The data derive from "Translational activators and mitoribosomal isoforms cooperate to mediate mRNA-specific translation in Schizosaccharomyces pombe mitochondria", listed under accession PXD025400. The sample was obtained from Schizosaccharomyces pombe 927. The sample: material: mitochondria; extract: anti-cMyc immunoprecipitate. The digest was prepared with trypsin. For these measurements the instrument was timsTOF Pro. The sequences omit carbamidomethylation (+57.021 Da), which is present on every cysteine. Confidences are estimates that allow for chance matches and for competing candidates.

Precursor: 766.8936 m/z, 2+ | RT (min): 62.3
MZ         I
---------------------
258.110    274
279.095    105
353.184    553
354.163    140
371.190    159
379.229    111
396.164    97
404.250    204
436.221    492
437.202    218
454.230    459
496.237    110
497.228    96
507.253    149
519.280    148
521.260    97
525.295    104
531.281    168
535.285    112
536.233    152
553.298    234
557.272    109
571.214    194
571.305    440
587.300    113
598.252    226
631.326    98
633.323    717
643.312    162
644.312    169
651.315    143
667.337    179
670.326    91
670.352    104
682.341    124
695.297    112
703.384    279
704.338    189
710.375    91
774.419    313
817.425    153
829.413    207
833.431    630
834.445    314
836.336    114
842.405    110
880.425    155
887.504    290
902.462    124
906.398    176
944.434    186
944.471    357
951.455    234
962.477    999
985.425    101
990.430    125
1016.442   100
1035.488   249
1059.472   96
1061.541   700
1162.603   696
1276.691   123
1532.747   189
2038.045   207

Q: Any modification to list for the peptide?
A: No modifications to list.

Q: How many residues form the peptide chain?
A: Number of residues: 14.

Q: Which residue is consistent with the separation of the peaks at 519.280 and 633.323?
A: The spacing of 114.043 matches asparagine (N), whose residue mass is 114.043.

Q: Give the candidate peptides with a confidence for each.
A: EQLTVESINDGISK [0.99]

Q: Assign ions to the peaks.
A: [(258.110, "b2"), (353.184, "b3-18"), (354.163, "b3-17"), (371.190, "b3"), (404.250, "y4"), (454.230, "b4-18"), (519.280, "y5"), (531.281, "y10(2+)"), (553.298, "b5-18"), (571.305, "b5"), (633.323, "y6"), (682.341, "b6-18"), (833.431, "y8"), (944.471, "y9-18"), (962.477, "y9"), (1061.541, "y10"), (1162.603, "y11")]